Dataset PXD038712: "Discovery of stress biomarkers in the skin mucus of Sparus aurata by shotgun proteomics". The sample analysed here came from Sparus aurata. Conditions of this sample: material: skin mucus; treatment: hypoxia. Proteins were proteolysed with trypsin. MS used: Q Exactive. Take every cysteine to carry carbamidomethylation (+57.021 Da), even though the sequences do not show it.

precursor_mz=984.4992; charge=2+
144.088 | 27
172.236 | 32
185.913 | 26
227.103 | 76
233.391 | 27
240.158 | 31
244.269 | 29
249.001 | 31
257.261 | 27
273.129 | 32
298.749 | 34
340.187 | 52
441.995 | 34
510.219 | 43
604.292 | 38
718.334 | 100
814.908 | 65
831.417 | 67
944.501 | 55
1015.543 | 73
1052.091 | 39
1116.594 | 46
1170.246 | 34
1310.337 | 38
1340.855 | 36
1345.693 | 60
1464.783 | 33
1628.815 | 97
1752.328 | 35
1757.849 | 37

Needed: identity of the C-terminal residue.
That is lysine (K).

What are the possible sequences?
IPEPADTQTALINAQEEK (prob. 0.99)

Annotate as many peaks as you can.
227.103 [int PE], 340.187 [b3], 510.219 [int PEPAD], 604.292 [y5], 718.334 [y6], 814.908 [y15 2+], 831.417 [y7], 944.501 [y8], 1015.543 [y9], 1116.594 [y10], 1345.693 [y12], 1628.815 [y15], 1757.849 [y16]

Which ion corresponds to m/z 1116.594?
You are looking at y10 at m/z 1116.594, which corresponds to the last 10 residues (TALINAQEEK), charge 1+.

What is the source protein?
ATP synthase subunit d, mitochondrial (ATP5PD, A0A671Z023), residues 79 to 96.